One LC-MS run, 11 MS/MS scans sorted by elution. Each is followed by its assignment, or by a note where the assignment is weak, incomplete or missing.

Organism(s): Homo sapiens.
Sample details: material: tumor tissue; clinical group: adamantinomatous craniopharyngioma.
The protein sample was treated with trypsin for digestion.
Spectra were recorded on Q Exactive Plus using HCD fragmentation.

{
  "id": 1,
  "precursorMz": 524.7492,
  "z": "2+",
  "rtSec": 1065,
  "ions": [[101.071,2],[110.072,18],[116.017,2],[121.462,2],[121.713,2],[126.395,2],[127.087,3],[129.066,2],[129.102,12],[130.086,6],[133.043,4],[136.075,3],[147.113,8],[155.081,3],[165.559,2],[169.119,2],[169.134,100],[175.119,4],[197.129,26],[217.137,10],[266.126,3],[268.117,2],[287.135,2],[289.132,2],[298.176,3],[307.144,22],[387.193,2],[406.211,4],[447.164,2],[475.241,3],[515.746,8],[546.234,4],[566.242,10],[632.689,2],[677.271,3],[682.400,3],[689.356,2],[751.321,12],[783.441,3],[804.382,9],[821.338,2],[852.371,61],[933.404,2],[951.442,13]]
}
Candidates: {"PVTGQC[Carbamidomethyl]VC[Carbamidomethyl]K": 0.99}
Modified residues: carbamidomethylation on C6 and carbamidomethylation on C8; Monoisotopic mass: 1047.4841 Da; Matched intensity: 77%; Bonds covered: 7 of 8; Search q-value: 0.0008; Species: Homo sapiens; Stretches of unproven order: G4-Q5
Assignments:
101.07,immonium Q
129.10,y1-H2O
130.09,y1-NH3
133.04,immonium C(cam)
147.11,y1
169.13,a2
197.13,b2
287.14,int. TGQ
289.13,y2-H2O
298.18,b3
307.14,y2
406.21,y3
447.16,int. TGQC[Carbamidomethyl]
515.75,prec-H2O²⁺
566.24,y4
677.27,y5-NH3
751.32,y6
852.37,y7
951.44,y8

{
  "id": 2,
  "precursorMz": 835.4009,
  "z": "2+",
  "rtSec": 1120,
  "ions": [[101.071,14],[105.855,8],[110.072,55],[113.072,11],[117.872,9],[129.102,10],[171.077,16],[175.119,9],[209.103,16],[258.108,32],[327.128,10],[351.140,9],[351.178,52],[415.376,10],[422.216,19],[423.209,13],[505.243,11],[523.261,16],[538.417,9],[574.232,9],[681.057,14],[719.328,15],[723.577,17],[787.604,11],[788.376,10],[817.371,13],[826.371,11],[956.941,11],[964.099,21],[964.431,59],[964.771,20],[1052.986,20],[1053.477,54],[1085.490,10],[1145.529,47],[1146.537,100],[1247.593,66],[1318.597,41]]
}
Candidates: {"VNHATPSAAYAHSADR with an M+2 precursor": 0.70, "something else": 0.30}
Assignments:
110.07,immonium H
175.12,y1
351.18,b3
422.22,b4
505.24,b5-H2O
523.26,b5
719.33,y14-NH3²⁺
1145.53,y11
1146.54,y11 iso1

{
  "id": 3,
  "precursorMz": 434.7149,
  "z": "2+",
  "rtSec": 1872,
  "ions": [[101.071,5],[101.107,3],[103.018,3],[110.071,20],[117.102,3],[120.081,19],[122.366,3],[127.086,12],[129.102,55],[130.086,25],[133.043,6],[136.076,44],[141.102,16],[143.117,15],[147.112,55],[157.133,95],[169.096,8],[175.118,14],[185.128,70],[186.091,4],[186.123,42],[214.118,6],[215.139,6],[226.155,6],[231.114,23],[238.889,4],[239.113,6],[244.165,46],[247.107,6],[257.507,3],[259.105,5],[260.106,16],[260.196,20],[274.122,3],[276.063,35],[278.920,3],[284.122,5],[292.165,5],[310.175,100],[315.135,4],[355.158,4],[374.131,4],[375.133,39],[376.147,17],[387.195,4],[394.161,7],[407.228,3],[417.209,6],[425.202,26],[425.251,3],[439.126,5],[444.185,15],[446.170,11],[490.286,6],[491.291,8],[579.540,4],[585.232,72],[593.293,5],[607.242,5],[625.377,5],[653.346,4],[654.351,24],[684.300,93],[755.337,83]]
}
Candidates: {"LAVC[Carbamidomethyl]DYK": 0.99}
Modified residues: carbamidomethylation on C4; Monoisotopic mass: 867.4160 Da; Matched intensity: 66%; Bonds covered: 6 of 6; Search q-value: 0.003; Species: Homo sapiens; Stretches of unproven order: none
Assignments:
101.11,immonium K
129.10,y1-H2O
130.09,y1-NH3
133.04,immonium C(cam)
136.08,immonium Y
147.11,y1
157.13,a2
185.13,b2
260.11,int. VC[Carbamidomethyl]
276.06,int. C[Carbamidomethyl]D
292.17,y2-H2O
310.18,y2
375.13,int. VC[Carbamidomethyl]D
425.20,y3
439.13,int. C[Carbamidomethyl]DY
446.17,int. AVC[Carbamidomethyl]D
585.23,y4
684.30,y5
755.34,y6

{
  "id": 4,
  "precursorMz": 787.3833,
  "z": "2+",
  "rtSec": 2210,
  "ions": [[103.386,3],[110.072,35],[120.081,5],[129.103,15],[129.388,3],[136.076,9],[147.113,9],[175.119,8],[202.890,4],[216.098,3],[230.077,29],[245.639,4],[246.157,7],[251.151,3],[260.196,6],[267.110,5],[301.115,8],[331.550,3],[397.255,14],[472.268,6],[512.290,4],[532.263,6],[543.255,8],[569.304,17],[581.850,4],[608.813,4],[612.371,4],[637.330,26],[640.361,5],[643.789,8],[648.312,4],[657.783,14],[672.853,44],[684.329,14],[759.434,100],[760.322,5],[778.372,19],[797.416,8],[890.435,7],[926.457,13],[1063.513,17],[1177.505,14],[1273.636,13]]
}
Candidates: {"NDAPLHEIN[Deamidated]GDHLK": 0.99}
Modified residues: deamidation on N9; Monoisotopic mass: 1572.7532 Da; Matched intensity: 62%; Bonds covered: 10 of 13; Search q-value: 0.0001; Species: Homo sapiens; Stretches of unproven order: N1-D2, P4-L5, G10-D11
Assignments:
110.07,immonium H
129.10,y1-H2O
147.11,y1
230.08,b2
251.15,int. LH
260.20,y2
267.11,int. HE
301.12,b3
397.26,y3
532.26,y9²⁺
569.30,y5
637.33,y11²⁺
648.31,b6
657.78,b12²⁺
672.85,y12²⁺
684.33,y6
760.32,b7-NH3
778.37,prec-H2O²⁺
797.42,y7
890.44,b8
926.46,y8
1063.51,y9
1177.51,b11

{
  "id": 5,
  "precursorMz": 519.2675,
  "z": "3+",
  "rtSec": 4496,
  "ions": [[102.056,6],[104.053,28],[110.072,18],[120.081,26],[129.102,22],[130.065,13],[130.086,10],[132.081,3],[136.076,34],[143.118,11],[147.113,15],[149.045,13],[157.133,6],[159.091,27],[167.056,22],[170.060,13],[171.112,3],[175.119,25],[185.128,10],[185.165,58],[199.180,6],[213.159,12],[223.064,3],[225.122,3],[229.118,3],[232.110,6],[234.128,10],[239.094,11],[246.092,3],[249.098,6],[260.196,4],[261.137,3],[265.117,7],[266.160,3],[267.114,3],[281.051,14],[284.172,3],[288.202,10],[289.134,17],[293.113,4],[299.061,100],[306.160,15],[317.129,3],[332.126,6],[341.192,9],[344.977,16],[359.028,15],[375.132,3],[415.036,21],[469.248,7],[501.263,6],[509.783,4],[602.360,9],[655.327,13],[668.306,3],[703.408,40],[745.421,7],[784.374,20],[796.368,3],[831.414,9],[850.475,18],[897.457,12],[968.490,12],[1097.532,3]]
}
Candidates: {"LVGGMEALEWQGHK with an M+1 precursor": 0.90}
Modified residues: none; Monoisotopic mass: 1553.7660 Da; Matched intensity: 34%; Bonds covered: 10 of 13; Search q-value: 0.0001; Species: Homo sapiens; Stretches of unproven order: L1-V2, G3-M5
Assignments:
102.06,immonium E
104.05,immonium M
110.07,immonium H
129.10,y1-H2O
130.09,y1-NH3
147.11,y1
159.09,immonium W
185.17,a2
213.16,b2
246.09,int. GGM
266.16,y2-H2O
284.17,y2
332.13,int. MEA
341.19,y3
375.13,int. GGME
469.25,y4
655.33,y5
784.37,y6
897.46,y7
968.49,y8
1097.53,y9

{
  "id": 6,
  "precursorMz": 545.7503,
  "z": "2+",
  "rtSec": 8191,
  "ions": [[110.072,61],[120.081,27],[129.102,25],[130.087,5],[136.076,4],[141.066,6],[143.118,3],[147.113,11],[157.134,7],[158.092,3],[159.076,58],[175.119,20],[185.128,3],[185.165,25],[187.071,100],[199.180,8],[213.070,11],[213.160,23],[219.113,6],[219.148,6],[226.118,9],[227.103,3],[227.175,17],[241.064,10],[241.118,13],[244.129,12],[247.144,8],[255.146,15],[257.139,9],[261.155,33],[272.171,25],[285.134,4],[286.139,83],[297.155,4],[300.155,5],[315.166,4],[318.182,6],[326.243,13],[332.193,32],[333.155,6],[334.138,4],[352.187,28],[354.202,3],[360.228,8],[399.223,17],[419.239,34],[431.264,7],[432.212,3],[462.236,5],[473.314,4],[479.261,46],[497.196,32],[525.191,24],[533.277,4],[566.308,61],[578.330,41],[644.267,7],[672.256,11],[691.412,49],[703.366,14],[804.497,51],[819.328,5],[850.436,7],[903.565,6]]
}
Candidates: {"C[Pyro-carbamidomethyl]PFHFFPR": 0.75, "something else": 0.25}
Assignments:
110.07,immonium H
120.08,immonium F
158.09,y1-NH3
175.12,y1
213.07,a2
241.06,b2
255.15,y2-NH3
272.17,y2
352.19,y5²⁺
419.24,y3
497.20,a4
525.19,b4
566.31,y4
644.27,a5
672.26,b5
703.37,y5
819.33,b6
850.44,y6

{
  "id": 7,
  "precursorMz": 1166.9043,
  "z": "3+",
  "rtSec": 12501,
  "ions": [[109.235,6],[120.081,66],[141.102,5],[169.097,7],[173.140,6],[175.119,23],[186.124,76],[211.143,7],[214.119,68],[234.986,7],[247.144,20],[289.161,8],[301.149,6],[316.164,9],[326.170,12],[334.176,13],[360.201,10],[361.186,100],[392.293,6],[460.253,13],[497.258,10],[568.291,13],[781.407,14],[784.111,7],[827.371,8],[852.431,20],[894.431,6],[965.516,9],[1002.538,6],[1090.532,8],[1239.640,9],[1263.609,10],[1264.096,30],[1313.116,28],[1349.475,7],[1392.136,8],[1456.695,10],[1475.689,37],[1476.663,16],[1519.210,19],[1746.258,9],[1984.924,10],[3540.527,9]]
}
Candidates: {"NVFVSPIDVGC[Carbamidomethyl]QPVAEAN[Deamidated]AASMC[Carbamidomethyl]LLANVAHANR with an M+2 precursor": 0.50, "NVFVSPIDVGC[Carbamidomethyl]Q[Deamidated]PVAEANAASMC[Carbamidomethyl]LLANVAHANR with an M+2 precursor": 0.40}
Species: Homo sapiens
Assignments, assuming the first:
120.08,immonium F
175.12,y1
186.12,a2
211.14,int. PI
214.12,b2
247.14,int. VF
289.16,y2
316.16,int. FVS-H2O
326.17,int. PID
334.18,int. FVS
360.20,y3
361.19,b3
460.25,b4
497.26,y4
568.29,y5
781.41,y7
852.43,y8
965.52,y9
1263.61,y24²⁺
1313.12,y25²⁺
1456.70,y13
1475.69,y28²⁺
1519.21,y29²⁺
1984.92,y19

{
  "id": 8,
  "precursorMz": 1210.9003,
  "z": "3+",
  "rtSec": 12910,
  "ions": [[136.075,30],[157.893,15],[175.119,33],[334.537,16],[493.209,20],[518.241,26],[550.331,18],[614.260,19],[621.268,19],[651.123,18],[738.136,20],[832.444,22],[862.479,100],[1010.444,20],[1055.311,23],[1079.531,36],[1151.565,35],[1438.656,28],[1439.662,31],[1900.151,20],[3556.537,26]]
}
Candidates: {"SYQNPC[Carbamidomethyl]FIPSYVSPLC[Carbamidomethyl]YISNSC[Carbamidomethyl]QPQSYLVR with an M+3 precursor": 0.40, "SYQNPC[Carbamidomethyl]FIPSYVSPLC[Carbamidomethyl]YISNSC[Carbamidomethyl]Q[Deamidated]PQSYLVR with an M+2 precursor": 0.15, "something else": 0.45}
Deamidation and a 13C precursor both add about 1 Da.
Assignments, assuming the first:
136.08,immonium Y
175.12,y1
493.21,b4
518.24,int. PC[Carbamidomethyl]FI
550.33,y4
862.48,y7
1010.44,b8
1438.66,y12
1439.66,y12 iso1

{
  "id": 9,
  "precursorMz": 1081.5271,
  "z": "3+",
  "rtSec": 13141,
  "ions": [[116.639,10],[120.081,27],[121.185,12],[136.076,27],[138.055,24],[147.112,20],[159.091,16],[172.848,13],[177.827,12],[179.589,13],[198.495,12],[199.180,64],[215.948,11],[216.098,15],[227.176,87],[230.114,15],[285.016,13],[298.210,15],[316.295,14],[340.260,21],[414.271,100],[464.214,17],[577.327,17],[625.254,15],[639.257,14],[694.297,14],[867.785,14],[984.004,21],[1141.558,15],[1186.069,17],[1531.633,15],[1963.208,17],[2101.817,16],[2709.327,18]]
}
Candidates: {"NTEDSLLVSWEPSSQVDHYLLSYYPLGK with an M+2 precursor": 0.60, "something else": 0.40}
Assignments:
136.08,immonium Y
147.11,y1
159.09,immonium W
216.10,b2
414.27,y4
577.33,y5
984.00,y17²⁺
1141.56,y19²⁺

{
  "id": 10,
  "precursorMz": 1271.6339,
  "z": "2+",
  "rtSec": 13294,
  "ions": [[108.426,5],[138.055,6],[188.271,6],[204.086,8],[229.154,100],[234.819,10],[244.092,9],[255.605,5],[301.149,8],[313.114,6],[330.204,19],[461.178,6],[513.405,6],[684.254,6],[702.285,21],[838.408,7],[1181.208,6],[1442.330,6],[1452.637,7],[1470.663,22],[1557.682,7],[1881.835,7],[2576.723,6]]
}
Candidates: {"SGGVC[Carbamidomethyl]GPSPPC[Carbamidomethyl]ITTVSVNESLLTPL": 0.90}
Modified residues: carbamidomethylation on C5 and carbamidomethylation on C11; Monoisotopic mass: 2541.2455 Da; Matched intensity: 71%; Bonds covered: 7 of 24; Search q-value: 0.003; Stretches of unproven order: S1-V4, G6-S8, P9-V15, V17-L22, P24-L25
Assignments:
229.15,y2
244.09,int. NE
301.15,b4
330.20,y3
461.18,b5
702.29,b8
1452.64,b15-H2O
1470.66,b15
1557.68,b16
1881.84,b19-H2O

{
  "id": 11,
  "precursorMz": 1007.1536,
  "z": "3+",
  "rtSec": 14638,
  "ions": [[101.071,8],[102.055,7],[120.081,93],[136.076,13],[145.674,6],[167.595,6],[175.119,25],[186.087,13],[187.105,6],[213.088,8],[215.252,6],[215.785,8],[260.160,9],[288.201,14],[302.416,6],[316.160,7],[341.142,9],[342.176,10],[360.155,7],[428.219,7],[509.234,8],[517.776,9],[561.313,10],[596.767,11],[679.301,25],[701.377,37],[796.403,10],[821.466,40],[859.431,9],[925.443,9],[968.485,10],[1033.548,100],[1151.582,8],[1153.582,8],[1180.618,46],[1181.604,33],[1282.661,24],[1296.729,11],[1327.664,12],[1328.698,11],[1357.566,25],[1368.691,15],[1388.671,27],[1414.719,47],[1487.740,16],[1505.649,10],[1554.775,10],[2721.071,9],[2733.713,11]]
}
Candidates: {"SSPRPDGVEDSTEFVSFFPDFLWTVR with an M+2 precursor": 0.90}
Modified residues: none; Monoisotopic mass: 3016.4243 Da; Matched intensity: 54%; Bonds covered: 11 of 25; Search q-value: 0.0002; Species: Homo sapiens; Stretches of unproven order: S1-R4, P5-V8, D10-E13, F14-V15, P19-D20, F21-L22, W23-V25
Assignments:
102.06,immonium E
120.08,immonium F
175.12,y1
213.09,int. PD
360.16,int. FPD
428.22,b4
561.31,y4
679.30,b13²⁺
796.40,b8
821.47,y6
925.44,b9
1033.55,y8
1180.62,y9
1327.66,y10
1357.57,b13
1414.72,y11